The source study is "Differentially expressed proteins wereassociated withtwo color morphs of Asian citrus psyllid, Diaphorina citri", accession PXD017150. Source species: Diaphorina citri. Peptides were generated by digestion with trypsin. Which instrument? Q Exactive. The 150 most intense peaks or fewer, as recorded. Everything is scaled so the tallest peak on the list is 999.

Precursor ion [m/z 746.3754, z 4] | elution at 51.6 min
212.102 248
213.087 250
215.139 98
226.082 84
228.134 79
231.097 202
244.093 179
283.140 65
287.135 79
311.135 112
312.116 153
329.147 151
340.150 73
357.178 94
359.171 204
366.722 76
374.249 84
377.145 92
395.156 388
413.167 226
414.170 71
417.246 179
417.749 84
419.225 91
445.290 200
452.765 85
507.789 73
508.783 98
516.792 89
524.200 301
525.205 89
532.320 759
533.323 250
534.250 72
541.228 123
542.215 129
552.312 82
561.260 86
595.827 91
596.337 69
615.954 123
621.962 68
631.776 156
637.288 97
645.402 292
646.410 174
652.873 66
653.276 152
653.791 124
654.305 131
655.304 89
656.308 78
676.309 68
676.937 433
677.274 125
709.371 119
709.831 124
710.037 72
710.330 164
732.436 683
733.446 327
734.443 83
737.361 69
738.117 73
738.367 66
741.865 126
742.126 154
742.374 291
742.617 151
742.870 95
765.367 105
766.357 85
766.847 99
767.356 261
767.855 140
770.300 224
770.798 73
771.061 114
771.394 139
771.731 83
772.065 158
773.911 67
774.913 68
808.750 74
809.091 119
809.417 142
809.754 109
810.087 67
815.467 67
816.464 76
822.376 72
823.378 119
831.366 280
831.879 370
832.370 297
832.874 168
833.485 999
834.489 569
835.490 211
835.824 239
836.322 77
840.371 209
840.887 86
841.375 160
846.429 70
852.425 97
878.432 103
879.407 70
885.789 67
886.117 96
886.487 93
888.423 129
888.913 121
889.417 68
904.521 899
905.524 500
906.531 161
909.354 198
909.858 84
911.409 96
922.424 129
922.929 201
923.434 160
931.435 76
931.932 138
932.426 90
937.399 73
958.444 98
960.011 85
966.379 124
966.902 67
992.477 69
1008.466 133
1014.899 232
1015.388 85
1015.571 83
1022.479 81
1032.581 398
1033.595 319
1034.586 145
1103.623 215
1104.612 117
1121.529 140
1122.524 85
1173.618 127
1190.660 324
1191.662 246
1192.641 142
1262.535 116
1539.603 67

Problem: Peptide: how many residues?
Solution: 28 amino acid residues.

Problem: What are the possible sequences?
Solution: QAETELADAHEQLNELSAQATSISAAKR
Estimated probability: 99%

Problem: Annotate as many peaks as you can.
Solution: 833.485 = y8, 904.521 = y9, 532.320 = y5, 732.436 = y7, 834.489 = y8 13C, 905.524 = y9 13C, 1032.581 = y10, 831.879 = b15-NH3++, 733.446 = y7 13C, 1190.660 = y12, 645.402 = y6, 742.374 = parent-NH3++++ 13C, 831.366 = b15-H2O++, 767.356 = b14-NH3++, 533.323 = y5 13C, 213.087 = internal-ET-H2O, 1191.662 = y12 13C, 413.167 = b4-NH3, 1103.623 = y11, 835.490 = y8 13C2, 840.371 = b15++, 231.097 = internal-ET, 445.290 = y4, 244.093 = internal-NE, 417.246 = y8++, 646.410 = y6 13C, 710.330 = b13-NH3++, 906.531 = y9 13C2, 772.065 = y22+++ 13C3, 742.126 = parent-NH3++++, 312.116 = b3-NH3, 329.147 = b3, 767.855 = b14-NH3++ 13C, 771.394 = y22+++ 13C, 931.932 = b17-NH3++, 654.305 = b6-H2O, 542.215 = b5-NH3, 888.423 = b16-NH3++, 1173.618 = y12-NH3, 741.865 = parent-H2O++++, 653.791 = b12-NH3++, 709.831 = b13-H2O++, 541.228 = b5-H2O, 809.091 = y23+++ 13C, 771.061 = y22+++, 311.135 = b3-H2O, 766.847 = b14-H2O++, 911.409 = b9-H2O, 357.178 = internal-LNE, 595.827 = y12++, 932.426 = b17-NH3++ 13C, 655.304 = b6-H2O 13C, 516.792 = y10++, 452.765 = y9++, 417.749 = y8++ 13C, 226.082 = internal-NE-H2O, 374.249 = y3, 734.443 = y7 13C2, 771.731 = y22+++ 13C2, 552.312 = y11++, 287.135 = internal-SAQ, 228.134 = internal-LN, 656.308 = b6-H2O 13C2, 366.722 = y7++, 816.464 = y8-NH3, 931.435 = b17-H2O++, 808.750 = y23+++, 507.789 = y10-H2O++, 414.170 = b4-NH3 13C, 773.911 = y15++, 815.467 = y8-H2O